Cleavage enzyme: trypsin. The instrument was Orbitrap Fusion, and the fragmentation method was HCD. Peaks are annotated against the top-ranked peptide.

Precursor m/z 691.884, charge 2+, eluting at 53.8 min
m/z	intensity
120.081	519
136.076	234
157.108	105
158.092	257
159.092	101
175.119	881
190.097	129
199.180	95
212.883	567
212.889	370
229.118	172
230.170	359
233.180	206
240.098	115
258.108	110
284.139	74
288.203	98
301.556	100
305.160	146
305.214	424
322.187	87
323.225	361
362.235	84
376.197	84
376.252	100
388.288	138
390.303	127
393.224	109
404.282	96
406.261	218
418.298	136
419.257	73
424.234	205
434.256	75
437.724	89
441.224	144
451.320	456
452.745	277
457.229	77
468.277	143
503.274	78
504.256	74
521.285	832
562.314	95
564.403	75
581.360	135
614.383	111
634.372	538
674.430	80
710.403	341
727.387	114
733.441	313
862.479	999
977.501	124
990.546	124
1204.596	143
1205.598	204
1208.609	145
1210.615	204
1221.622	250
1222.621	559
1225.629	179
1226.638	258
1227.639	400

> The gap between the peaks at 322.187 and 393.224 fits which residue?
The residue mass of alanine (A) is 71.037, which matches the gap of 71.037.

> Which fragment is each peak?
175.119 -> y1+ +R; 322.187 -> y2+ +F; 393.224 -> y3+ +A; 977.501 -> y8+; 406.261 -> b1+ +[TMTpro]-T; 521.285 -> b2+ +D; 634.372 -> b3+ +L; 733.441 -> b4+ +V; 862.479 -> b5+ +E; 990.546 -> b6+ +Q; 157.108 -> y1-H2O+; 158.092 -> y1-NH3+; 305.160 -> y2-NH3+; 376.197 -> y3-NH3+; 504.256 -> y4-NH3+; 503.274 -> b2-H2O+; 457.229 -> int DLVE; 120.081 -> F immonium; 305.214 -> whole tag

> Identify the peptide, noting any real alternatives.
1. [TMTpro]-TDLVEQAFR: very strong